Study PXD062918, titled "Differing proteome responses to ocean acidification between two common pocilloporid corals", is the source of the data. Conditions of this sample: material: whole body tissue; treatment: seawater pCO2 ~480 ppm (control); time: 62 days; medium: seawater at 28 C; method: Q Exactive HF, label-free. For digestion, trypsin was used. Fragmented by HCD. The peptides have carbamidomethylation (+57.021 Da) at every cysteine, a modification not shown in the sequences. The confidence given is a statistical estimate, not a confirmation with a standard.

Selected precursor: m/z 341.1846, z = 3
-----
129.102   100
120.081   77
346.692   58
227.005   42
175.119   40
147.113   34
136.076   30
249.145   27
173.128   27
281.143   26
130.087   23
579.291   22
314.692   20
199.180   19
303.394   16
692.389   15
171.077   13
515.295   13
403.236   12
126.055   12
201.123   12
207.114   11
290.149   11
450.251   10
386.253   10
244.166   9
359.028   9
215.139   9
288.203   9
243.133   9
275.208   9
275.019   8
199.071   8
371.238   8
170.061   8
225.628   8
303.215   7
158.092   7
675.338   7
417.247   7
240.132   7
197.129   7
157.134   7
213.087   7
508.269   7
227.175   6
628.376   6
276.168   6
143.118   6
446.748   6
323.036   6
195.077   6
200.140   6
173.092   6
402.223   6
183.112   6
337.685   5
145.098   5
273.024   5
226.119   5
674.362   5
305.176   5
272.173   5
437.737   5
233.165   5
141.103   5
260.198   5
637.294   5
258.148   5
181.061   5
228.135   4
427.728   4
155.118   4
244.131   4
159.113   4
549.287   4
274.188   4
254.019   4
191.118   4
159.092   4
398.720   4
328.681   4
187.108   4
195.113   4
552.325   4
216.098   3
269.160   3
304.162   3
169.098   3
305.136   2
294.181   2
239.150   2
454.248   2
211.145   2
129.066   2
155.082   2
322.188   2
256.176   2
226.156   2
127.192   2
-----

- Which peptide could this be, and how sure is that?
  1. ESLLEM[+15.9949]KR 0.99

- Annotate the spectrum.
  158.09: y1-NH3, 175.12: y1, 199.07: b2-H2O, 225.63: y3++, 258.15: y4-CH4SO++, 269.16: y6+++, 281.14: y4-H2O++, 290.15: y4++, 303.22: y2, 314.69: y5-CH4SO++, 337.69: y5-H2O++, 346.69: y5++, 386.25: y3-CH4SO, 403.24: y6++, 446.75: y7++, 450.25: y3, 515.30: y4-CH4SO, 579.29: y4, 628.38: y5-CH4SO, 674.36: y5-H2O